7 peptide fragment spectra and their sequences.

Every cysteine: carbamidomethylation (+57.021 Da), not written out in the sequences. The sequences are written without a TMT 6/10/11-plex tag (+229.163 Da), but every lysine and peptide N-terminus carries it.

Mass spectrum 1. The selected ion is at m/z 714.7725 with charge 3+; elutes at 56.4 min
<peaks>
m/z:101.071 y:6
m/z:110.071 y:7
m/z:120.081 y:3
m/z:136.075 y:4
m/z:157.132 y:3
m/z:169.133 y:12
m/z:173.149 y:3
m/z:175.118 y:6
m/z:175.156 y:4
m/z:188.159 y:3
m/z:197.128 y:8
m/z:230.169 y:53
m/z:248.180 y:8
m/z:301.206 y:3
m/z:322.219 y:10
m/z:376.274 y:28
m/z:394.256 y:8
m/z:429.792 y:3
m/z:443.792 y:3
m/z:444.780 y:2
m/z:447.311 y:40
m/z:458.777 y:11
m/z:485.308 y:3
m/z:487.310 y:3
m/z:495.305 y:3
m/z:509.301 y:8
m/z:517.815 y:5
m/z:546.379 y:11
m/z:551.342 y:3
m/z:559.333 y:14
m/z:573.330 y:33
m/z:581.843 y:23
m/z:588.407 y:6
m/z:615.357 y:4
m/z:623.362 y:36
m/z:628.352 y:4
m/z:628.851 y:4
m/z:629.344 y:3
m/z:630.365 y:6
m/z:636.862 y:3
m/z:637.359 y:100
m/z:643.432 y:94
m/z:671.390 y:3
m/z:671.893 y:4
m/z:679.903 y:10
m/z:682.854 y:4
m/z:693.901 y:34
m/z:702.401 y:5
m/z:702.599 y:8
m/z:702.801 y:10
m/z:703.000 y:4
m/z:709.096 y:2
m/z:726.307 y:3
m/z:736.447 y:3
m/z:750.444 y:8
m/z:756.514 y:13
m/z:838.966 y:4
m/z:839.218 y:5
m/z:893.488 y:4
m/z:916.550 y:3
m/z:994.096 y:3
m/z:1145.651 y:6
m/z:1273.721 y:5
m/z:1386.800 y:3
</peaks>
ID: AKEETQQIIPVAK 0.99
Molecular formula: C88[13C]12H171N20[15N]3O27; Measured neutral mass: 2141.296 Da
Marked peaks:
376.274 → y1
447.311 → y2
546.379 → y3
643.432 → y4
322.219 → y4^2
756.514 → y5
301.206 → b1
394.256 → b3^2
916.550 → b4
458.777 → b4^2
509.301 → b5^2
1145.651 → b6
573.330 → b6^2
1273.721 → b7
637.359 → b7^2
1386.800 → b8
693.901 → b8^2
750.444 → b9^2
628.352 → b7-H2O^2
628.851 → b7-NH3^2
709.096 → parent-NH3^3
169.133 → PV-CO internal
197.128 → PV internal
487.310 → KE internal
101.071 → Q immonium
230.169 → tag ion

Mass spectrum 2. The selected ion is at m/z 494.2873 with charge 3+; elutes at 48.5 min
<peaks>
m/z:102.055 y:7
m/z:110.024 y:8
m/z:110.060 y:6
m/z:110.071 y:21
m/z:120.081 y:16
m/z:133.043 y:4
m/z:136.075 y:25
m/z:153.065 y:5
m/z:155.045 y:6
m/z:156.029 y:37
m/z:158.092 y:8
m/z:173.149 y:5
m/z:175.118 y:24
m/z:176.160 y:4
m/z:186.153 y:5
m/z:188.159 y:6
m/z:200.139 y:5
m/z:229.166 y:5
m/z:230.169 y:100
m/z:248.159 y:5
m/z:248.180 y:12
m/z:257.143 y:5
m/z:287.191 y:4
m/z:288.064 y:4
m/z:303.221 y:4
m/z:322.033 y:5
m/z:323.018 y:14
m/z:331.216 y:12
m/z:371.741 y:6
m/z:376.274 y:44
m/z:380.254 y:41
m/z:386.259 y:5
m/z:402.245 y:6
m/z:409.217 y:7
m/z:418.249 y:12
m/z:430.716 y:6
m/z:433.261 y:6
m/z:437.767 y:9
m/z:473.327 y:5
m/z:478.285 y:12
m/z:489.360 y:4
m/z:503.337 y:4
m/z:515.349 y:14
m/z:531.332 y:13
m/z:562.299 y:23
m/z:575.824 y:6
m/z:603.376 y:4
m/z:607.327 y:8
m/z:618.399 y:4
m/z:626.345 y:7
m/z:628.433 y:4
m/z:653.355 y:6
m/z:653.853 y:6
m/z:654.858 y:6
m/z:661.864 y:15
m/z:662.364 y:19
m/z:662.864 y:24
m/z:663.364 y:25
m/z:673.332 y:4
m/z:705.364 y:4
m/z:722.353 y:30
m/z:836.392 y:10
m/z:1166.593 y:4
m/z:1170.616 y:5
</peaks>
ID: TFEDNIRK 0.99
Molecular formula: C60[13C]8H111N15[15N]2O19; Source protein: Crooked neck-like protein 1 (Crnkl1, P63154); Taxon: Mus musculus; Measured neutral mass: 1479.840 Da
Marked peaks:
376.274 → y1
380.254 → y4^2
437.767 → y5^2
575.824 → y7^2
331.216 → b1
478.285 → b2
607.327 → b3
722.353 → b4
836.392 → b5
515.349 → y2-NH3
628.433 → y3-NH3
371.741 → y4-NH3^2
303.221 → a1
102.055 → E immonium
120.081 → F immonium
230.169 → tag ion

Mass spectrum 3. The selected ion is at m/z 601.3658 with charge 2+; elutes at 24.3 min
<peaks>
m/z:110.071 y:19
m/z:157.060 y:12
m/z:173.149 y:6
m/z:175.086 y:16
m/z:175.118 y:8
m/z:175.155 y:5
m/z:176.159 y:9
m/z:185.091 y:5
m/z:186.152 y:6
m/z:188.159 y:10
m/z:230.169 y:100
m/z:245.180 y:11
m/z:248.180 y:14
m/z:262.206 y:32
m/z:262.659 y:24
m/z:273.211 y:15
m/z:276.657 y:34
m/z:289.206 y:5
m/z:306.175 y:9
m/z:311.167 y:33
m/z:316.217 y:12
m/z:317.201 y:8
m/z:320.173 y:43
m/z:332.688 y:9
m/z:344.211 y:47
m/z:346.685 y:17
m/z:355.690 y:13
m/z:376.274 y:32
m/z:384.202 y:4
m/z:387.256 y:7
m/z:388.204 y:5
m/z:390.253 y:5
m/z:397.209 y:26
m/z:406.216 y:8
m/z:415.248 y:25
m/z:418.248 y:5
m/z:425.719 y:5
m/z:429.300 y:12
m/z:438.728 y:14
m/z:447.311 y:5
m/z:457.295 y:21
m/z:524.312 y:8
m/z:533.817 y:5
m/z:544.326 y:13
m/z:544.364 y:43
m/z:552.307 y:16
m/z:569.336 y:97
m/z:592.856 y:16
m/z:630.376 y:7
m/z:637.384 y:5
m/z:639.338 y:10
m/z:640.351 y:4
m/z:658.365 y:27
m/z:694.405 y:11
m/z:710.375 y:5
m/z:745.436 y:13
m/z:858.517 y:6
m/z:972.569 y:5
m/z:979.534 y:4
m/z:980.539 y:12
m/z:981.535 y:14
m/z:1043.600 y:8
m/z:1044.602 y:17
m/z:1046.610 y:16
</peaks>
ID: NLSNPAK 0.99
Molecular formula: C47[13C]8H94N12[15N]2O15; Source protein: U4/U6 small nuclear ribonucleoprotein Prp3 (Prpf3, Q922U1); Taxon: Mus musculus; Measured neutral mass: 1200.717 Da
Marked peaks:
376.274 → y1
447.311 → y2
544.364 → y3
745.436 → y5
858.517 → y6
344.211 → b1
457.295 → b2
544.326 → b3
658.365 → b4
316.217 → a1
429.300 → a2
630.376 → a4
592.856 → parent-NH3^2
230.169 → tag ion

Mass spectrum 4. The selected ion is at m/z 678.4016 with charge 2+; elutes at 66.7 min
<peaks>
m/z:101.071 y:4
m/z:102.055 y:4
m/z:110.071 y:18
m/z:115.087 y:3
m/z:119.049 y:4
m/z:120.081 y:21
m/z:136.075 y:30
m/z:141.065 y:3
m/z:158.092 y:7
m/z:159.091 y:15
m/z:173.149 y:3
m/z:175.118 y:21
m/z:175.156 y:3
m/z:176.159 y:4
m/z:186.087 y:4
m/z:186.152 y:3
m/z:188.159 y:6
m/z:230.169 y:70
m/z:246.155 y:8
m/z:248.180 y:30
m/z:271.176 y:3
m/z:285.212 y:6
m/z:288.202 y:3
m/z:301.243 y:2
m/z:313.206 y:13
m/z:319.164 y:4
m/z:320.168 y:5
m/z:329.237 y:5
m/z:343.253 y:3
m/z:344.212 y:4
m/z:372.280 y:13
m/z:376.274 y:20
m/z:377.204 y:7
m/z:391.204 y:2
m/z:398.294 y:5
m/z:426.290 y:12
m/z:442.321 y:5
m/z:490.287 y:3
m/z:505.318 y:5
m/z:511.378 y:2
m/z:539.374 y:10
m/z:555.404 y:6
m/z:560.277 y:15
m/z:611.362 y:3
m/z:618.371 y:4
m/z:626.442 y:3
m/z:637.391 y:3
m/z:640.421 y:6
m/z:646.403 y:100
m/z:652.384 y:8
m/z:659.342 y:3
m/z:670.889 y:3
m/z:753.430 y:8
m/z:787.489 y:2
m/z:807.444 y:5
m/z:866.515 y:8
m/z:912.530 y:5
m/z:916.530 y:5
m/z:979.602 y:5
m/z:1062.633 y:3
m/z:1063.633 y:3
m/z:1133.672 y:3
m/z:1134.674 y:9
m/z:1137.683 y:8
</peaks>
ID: M(ox)ILTFEK 0.90
Molecular formula: C57[13C]8H108N10[15N]2O16S; Source protein: Beta-catenin-like protein 1 (Ctnnbl1, Q9CWL8); Taxon: Mus musculus; Measured neutral mass: 1354.789 Da
Marked peaks:
376.274 → y1
505.318 → y2
652.384 → y3
753.430 → y4
866.515 → y5
979.602 → y6
377.204 → b1
490.287 → b2
426.290 → b2-CH4SO
539.374 → b3-CH4SO
640.421 → b4-CH4SO
787.489 → b5-CH4SO
916.530 → b6-CH4SO
646.403 → parent-CH4SO^2
102.055 → E immonium
120.081 → F immonium
230.169 → tag ion

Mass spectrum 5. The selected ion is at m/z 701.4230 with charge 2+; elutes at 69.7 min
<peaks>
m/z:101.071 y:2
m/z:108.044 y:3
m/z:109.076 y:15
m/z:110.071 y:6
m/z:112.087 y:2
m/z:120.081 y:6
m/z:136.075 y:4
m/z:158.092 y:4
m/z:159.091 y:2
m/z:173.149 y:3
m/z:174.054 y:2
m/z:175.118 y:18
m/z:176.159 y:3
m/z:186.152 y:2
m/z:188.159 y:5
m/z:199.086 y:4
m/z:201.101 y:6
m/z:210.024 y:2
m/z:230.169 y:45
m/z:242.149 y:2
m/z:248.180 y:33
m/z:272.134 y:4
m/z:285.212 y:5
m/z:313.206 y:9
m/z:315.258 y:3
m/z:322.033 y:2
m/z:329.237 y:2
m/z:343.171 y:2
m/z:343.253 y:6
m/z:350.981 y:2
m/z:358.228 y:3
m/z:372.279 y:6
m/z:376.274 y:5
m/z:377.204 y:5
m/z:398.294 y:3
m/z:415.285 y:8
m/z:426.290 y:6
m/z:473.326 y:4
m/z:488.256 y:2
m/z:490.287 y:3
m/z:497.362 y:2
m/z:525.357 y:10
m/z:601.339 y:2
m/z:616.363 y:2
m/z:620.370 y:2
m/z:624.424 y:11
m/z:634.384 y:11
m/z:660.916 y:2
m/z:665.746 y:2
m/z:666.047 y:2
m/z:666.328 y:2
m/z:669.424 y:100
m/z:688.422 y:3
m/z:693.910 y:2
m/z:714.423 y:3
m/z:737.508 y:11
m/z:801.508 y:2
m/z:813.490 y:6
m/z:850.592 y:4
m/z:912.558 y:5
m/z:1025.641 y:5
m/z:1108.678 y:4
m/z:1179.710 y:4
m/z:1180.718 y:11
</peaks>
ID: M(ox)LVVLLQANR 0.90
Molecular formula: C59[13C]4H113N16[15N]O16S; Source protein: Annexin A5 (Anxa5, P48036); Taxon: Mus musculus; Measured neutral mass: 1400.831 Da
Marked peaks:
175.118 → y1
488.256 → y4
601.339 → y5
714.423 → y6
813.490 → y7
912.558 → y8
1025.641 → y9
377.204 → b1
490.287 → b2
688.422 → b4
801.508 → b5
158.092 → y1-NH3
272.134 → y2-NH3
343.171 → y3-NH3
426.290 → b2-CH4SO
525.357 → b3-CH4SO
624.424 → b4-CH4SO
737.508 → b5-CH4SO
850.592 → b6-CH4SO
669.424 → parent-CH4SO^2
101.071 → Q immonium
112.087 → R-NH3 immonium
230.169 → tag ion

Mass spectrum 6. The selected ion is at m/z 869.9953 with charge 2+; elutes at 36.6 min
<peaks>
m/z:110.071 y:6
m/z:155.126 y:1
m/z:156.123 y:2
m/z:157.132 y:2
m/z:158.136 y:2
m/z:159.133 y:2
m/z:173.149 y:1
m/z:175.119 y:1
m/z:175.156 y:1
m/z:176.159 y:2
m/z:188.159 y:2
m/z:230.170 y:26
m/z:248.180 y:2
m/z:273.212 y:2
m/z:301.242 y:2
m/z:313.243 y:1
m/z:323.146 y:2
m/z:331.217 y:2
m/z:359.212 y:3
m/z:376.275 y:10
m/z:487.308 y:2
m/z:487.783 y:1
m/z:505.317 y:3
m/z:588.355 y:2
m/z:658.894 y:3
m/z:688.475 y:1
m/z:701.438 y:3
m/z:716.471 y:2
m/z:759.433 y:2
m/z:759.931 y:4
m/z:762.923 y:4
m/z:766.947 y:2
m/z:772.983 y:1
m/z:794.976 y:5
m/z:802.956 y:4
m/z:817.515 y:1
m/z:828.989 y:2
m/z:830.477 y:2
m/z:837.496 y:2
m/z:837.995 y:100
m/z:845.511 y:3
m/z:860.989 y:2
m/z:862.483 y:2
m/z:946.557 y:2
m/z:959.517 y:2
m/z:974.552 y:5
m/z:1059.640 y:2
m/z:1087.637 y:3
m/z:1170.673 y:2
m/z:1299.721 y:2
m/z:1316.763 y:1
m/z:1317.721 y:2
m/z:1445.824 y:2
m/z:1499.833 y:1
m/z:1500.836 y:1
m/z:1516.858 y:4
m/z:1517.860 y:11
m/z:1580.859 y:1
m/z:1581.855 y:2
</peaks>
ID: EKEELM(ox)EK 0.90
Molecular formula: C67[13C]12H134N13[15N]3O24S; Source protein: Moesin (Msn, P26041); Taxon: Mus musculus; Measured neutral mass: 1737.976 Da
Marked peaks:
376.275 → y1
505.317 → y2
359.212 → b1
716.471 → b2
845.511 → b3
974.552 → b4
487.783 → b4^2
1087.637 → b5
487.308 → y2-H2O
588.355 → y3-CH4SO
701.438 → y4-CH4SO
830.477 → y5-CH4SO
959.517 → y6-CH4SO
1170.673 → b6-CH4SO
1299.721 → b7-CH4SO
331.217 → a1
688.475 → a2
817.515 → a3
946.557 → a4
1059.640 → a5
837.995 → parent-CH4SO^2
860.989 → parent-H2O^2
230.170 → tag ion

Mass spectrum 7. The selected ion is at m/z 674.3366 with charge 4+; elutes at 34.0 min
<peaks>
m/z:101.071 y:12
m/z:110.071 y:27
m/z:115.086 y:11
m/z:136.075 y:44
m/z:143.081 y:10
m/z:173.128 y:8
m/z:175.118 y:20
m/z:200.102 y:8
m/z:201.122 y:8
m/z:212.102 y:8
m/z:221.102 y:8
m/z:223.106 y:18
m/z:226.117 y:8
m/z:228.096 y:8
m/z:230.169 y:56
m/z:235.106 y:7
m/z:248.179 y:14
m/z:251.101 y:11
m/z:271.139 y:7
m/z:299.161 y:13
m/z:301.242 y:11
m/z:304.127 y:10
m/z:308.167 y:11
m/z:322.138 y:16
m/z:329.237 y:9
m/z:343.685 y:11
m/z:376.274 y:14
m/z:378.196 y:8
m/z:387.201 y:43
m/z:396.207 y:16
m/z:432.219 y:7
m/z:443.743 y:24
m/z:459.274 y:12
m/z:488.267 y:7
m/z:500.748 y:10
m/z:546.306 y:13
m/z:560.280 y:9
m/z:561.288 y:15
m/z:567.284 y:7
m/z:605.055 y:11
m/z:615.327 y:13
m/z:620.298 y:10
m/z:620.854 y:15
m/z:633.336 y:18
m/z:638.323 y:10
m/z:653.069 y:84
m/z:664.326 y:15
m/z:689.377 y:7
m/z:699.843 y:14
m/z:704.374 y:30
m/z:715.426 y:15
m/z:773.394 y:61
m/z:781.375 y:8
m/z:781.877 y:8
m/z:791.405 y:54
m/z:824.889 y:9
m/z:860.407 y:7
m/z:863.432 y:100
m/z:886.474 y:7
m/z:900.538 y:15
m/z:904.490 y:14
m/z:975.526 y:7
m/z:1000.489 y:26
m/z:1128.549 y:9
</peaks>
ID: TQSSASLAASYAAQQHPQAAASYR 0.99
Molecular formula: C112[13C]4H181N34[15N]O39; Source protein: RNA-binding protein 14 (Rbm14, Q8C2Q3); Taxon: Mus musculus; Measured neutral mass: 2693.317 Da
Marked peaks:
175.118 → y1
567.284 → y5
638.323 → y6
863.432 → y8
432.219 → y8^2
1000.489 → y9
500.748 → y9^2
1128.549 → y10
664.326 → y12^2
699.843 → y13^2
781.375 → y14^2
824.889 → y15^2
860.407 → y16^2
459.274 → b2
546.306 → b3
633.336 → b4
704.374 → b5
791.405 → b6
904.490 → b7
975.526 → b8
620.298 → y11-NH3^2
615.327 → b4-H2O
773.394 → b6-H2O
886.474 → b7-H2O
115.086 → AA-CO internal
143.081 → AA internal
173.128 → SL-CO internal
200.102 → AQ internal
201.122 → SL internal
223.106 → SY-CO internal
226.117 → PQ internal
235.106 → YA internal
251.101 → SY internal
271.139 → AAQ internal
304.127 → ASY-H2O internal
322.138 → ASY internal
101.071 → Q immonium
110.071 → H immonium
136.075 → Y immonium
230.169 → tag ion
781.877 → y14^2 M+1

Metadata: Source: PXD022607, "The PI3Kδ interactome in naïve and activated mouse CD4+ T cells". Species of origin: Mus musculus. Sample details: material: CD4+ T cell blasts; extract: streptavidin affinity purification; mixed: p110δ-AviTag vs control pull-down, unstimulated vs TCR-stimulated. The proteins were cleaved with trypsin. Measured on Q Exactive Plus (HCD).